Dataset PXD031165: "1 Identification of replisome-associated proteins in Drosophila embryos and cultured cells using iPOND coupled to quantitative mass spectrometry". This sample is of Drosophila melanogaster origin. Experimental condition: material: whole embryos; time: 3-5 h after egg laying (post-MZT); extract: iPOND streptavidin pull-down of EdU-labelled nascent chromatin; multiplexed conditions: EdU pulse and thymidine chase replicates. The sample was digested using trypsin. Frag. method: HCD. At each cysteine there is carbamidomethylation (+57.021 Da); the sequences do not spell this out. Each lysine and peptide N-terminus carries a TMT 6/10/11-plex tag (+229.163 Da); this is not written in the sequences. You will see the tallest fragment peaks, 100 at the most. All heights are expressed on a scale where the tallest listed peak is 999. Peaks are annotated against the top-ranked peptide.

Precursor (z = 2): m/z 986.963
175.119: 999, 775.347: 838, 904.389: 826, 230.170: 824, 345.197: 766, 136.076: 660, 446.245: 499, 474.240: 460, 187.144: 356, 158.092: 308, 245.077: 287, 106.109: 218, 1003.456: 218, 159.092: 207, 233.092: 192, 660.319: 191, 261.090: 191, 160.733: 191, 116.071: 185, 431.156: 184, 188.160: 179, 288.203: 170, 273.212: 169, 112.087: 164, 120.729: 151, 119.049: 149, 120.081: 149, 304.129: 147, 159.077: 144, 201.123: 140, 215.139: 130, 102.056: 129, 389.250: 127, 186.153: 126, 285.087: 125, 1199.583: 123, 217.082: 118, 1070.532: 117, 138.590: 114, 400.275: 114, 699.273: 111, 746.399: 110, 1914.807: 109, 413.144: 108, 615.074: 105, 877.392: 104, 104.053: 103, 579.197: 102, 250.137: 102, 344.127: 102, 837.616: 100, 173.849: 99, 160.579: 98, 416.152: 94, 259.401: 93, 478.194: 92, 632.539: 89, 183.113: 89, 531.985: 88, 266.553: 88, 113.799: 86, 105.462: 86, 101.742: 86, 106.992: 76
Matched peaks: 175.119 -> y1 +R; 288.203 -> y2 +L; 389.250 -> y3 +T; 345.197 -> b1 +D; 474.240 -> b2 +E; 660.319 -> b3 +W; 775.347 -> b4 +D; 904.389 -> b5 +E; 1003.456 -> b6 +V; 158.092 -> y1-NH3; 446.245 -> a2; 159.077 -> int SA; 187.144 -> int TL-CO; 215.139 -> int TL; 217.082 -> int DE-CO; 245.077 -> int DE; 261.090 -> int ME; 413.144 -> int EWD-H2O; 431.156 -> int EWD; 102.056 -> imm E; 104.053 -> imm M; 112.087 -> imm R-NH3; 136.076 -> imm Y; 159.092 -> imm W; 230.170 -> tag ion
Candidates, best first:
1. DEWDEVYSAMETLR (prob. 99%)
Modifications: only the fixed ones; Calculated monoisotopic mass: 1971.9087 Da; Cleavages seen: 9 of 13; Neutral mass: 1971.911 Da; Stretches of unproven order: Y7-E11